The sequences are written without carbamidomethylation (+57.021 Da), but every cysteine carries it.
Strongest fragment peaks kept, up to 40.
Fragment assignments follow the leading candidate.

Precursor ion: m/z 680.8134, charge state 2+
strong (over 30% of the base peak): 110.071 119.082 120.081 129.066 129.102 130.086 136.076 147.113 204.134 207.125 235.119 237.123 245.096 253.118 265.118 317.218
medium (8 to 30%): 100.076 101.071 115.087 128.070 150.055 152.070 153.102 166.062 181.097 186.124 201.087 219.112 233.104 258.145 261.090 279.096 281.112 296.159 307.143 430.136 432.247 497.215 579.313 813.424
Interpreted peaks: no assignments
Peptide matches: none found

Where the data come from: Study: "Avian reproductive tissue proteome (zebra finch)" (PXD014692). Source species: Taeniopygia guttata. Conditions of this sample: run type: fraction series; extract: RIPA buffer protein extract, SDS-PAGE in-gel tryptic digest. Proteolysis was carried out with trypsin. The spectra come from Q Exactive, and fragmentation was by HCD.